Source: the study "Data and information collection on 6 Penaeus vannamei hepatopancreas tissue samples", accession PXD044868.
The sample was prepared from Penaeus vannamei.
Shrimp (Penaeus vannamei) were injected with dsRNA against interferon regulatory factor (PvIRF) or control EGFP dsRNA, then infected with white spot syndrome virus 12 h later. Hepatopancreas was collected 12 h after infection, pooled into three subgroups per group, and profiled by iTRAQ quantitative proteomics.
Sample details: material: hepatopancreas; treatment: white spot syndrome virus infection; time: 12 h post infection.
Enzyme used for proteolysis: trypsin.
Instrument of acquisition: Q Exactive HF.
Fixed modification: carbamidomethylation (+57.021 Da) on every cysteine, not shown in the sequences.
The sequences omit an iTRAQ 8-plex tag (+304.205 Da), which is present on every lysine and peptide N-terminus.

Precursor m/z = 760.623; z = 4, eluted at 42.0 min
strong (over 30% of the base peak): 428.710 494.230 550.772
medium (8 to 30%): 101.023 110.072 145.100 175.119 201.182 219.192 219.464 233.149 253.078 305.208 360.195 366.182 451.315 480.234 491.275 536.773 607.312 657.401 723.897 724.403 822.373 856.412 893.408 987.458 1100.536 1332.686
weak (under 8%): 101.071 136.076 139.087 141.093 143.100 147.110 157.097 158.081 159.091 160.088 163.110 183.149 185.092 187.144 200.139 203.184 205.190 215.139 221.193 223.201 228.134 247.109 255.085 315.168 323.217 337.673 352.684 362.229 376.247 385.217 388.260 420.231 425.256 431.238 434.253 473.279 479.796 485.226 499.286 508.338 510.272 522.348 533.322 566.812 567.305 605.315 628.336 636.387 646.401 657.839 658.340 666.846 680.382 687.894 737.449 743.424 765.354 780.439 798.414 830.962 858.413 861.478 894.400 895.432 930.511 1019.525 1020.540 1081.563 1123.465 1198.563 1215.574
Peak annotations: y1 +K (451.315), y2 +G (508.338), y4 +SE (724.403), y5 +H (861.478), y5++ (431.238), y7 +SA (1019.525), y7++ (510.272), y8++ +L (566.812), y10++ +NL (680.382), y11++ +S (723.897), y12++ +L (780.439), y13++ +T (830.962), b1 +A (376.247), b2 +D (491.275), b3 +N (605.315), b4 +C (765.354), b5 +G (822.373), b6 +A (893.408), imm Q (101.071), imm H (110.072)
Candidate peptides:
#1 ADNCGANDQETLSNLLSAHSEGK (prob. 0.99)
Modifications: only the fixed ones | Elemental formula: C110[13C]14H203N37[15N]2O47S | Share of listed intensity explained: 16% | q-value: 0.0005 | Protein: T-complex protein 1 subunit theta (C7M84_009137, A0A3R7QPD2) | Species: Penaeus vannamei | Measured neutral mass: 3038.463 Da